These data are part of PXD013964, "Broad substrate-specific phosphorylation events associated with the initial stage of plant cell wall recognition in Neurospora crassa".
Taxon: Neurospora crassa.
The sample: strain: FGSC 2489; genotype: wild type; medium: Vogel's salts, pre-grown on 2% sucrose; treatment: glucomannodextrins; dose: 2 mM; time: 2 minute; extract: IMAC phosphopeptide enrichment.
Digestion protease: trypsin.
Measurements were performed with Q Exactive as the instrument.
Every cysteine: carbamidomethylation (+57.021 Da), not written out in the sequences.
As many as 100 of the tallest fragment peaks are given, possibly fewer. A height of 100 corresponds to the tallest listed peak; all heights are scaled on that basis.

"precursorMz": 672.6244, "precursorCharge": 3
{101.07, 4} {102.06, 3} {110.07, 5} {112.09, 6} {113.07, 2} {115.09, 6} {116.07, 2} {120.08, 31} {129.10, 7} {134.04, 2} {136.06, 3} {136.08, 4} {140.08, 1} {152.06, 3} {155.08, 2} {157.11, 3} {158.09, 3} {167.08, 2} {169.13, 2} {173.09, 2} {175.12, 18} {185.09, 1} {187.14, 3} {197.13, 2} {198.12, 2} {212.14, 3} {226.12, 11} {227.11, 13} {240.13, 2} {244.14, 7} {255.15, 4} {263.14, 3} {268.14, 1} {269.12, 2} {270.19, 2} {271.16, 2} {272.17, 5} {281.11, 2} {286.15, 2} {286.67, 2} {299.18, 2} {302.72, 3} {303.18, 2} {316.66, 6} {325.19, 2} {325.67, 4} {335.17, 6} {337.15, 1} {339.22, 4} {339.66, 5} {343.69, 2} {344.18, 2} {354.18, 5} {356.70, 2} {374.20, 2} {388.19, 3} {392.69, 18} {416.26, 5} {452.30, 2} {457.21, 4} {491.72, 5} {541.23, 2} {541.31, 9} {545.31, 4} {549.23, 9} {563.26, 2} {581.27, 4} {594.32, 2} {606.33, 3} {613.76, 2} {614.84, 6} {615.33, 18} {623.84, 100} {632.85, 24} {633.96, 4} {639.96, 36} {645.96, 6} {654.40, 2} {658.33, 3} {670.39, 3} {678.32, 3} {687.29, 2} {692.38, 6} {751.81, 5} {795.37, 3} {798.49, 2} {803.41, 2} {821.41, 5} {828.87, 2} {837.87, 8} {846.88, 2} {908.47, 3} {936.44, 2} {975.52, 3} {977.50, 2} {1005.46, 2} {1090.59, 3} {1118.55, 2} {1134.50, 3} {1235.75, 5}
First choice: SRPGRDDES[+79.9663]DEFELQR (prob. 90%)
Modified residues: phosphorylation on S9
Chemical formula: C78H123N26O35P
Calculated monoisotopic mass: 2014.8382 Da
Precursor mass error: +6.5 ppm
Matched intensity: 39%
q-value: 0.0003
Protein: Rhodopsin domain-containing protein (NCU06328, Q7SAA3)
Organism: Neurospora crassa
Observed mass: 2014.851 Da
Order not shown by the fragments: S1-R2, P3-D6
Fragment annotation: 639.96 is prec-H3PO4^3, 120.08 is imm F, 175.12 is y(1), 392.69 is b(7)^2, 227.11 is b(2)-NH3, 549.23 is b(10)-H3PO4^2, 837.87 is y(14)-H3PO4^2, 244.14 is b(2), 112.09 is imm R-NH3, 335.17 is b(6)^2, 692.38 is y(5), 821.41 is y(6), 416.26 is y(3), 751.81 is b(13)-H3PO4^2, 491.72 is b(9)-H3PO4^2, 545.31 is y(4), 101.07 is imm Q, 457.21 is b(8)^2, 102.06 is imm E, 1134.50 is y(9)-H3PO4, 158.09 is y(1)-NH3, 157.11 is y(1)-H2O, 613.76 is b(11)-H3PO4^2, 1005.46 is y(8)-H3PO4, 803.41 is y(6)-H2O, 303.18 is y(2), 541.23 is internal PGRDD, 687.29 is b(12)-H3PO4^2, 936.44 is y(7), 286.15 is y(2)-NH3